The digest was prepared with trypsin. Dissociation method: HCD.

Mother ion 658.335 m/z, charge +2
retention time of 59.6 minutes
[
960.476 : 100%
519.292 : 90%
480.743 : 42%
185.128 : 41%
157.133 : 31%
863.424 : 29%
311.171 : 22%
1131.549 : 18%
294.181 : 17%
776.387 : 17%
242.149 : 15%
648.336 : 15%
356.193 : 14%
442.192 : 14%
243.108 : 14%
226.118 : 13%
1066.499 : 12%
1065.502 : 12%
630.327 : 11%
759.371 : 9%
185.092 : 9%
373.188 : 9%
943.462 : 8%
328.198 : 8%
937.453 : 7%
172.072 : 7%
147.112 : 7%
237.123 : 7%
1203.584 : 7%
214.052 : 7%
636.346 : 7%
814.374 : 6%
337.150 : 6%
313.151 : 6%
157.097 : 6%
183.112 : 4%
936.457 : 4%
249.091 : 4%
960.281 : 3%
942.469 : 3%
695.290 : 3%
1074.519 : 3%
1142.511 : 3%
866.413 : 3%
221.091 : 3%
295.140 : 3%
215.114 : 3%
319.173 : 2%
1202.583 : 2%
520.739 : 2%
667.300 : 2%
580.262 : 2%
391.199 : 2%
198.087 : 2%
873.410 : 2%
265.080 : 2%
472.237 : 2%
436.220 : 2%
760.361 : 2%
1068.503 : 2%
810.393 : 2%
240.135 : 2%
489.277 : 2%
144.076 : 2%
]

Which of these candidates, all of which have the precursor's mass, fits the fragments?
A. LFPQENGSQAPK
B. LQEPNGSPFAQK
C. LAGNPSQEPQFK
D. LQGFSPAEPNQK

Choice C (LAGNPSQEPQFK). Number of matched b and y ions: 3 for A, 4 for B, 14 for C and 5 for D.

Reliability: 0.99
Fragment annotation:
  144.076 int. GN-CO
  147.112 y1
  157.097 int. PS-CO
  157.133 a2
  172.072 int. GN
  185.092 int. PS
  185.128 b2
  226.118 int. PQ
  242.149 b3
  243.108 int. AGN
  294.181 y2
  295.140 int. PSQ-H2O
  313.151 int. PSQ
  328.198 a4
  356.193 b4
  373.188 int. PQF
  436.220 b5-NH3
  442.192 int. PSQE
  480.743 y8++
  519.292 y4
  630.327 y5-H2O
  648.336 y5
  667.300 int. PSQEPQ
  759.371 y6-NH3
  776.387 y6
  863.424 y7
  942.469 y8-H2O
  960.476 y8
  1074.519 y9
  1131.549 y10
  1202.583 y11